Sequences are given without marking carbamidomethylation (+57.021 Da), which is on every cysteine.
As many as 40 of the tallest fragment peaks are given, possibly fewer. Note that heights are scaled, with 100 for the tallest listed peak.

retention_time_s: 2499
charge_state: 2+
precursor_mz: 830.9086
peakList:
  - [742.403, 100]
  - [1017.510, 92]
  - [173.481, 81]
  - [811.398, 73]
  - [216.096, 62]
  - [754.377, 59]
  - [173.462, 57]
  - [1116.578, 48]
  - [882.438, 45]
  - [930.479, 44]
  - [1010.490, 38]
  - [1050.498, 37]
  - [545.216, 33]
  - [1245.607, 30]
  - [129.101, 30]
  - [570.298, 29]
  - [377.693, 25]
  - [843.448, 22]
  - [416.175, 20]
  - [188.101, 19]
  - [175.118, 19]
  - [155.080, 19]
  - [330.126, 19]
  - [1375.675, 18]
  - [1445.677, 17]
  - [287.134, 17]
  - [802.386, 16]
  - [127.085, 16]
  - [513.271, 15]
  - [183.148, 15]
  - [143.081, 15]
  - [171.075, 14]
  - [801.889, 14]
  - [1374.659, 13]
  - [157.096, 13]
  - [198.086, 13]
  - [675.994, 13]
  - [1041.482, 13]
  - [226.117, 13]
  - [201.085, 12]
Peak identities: 742.403 (y(7)), 843.448 (y(8) +T), 930.479 (y(9) +S), 1017.510 (y(10) +S), 1116.578 (y(11) +V), 1245.607 (y(12) +E), 1374.659 (y(13) +E), 216.096 (b(2) +NT), 287.134 (b(3) +A), 416.175 (b(4) +E), 545.216 (b(5) +E), 129.101 (y(1)-H2O), 198.086 (b(2)-H2O), 188.101 (a(2)), 127.085 (internal PG-CO), 155.080 (internal PG), 201.085 (internal AE), 226.117 (internal PGA), 330.126 (internal AEE)
Candidate: NTAEEVSSTPGAQLEK (99%)
Modifications: none
Intensity explained: 50%
Backbone bonds with an ion: 8 of 15
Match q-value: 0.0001
Observed mass: 1659.803 Da
Residues whose order the peaks leave open: N1-T2, P10-K16

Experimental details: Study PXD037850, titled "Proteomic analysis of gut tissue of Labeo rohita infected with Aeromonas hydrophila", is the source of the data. Taxon: Labeo rohita. Sample conditions: material: intestine tissue; treatment: vehicle (PBS injection); time: 48 hours post infection. The peptides come from proteins digested with trypsin. The measurements used Orbitrap Fusion as the mass spectrometer and HCD for fragmentation.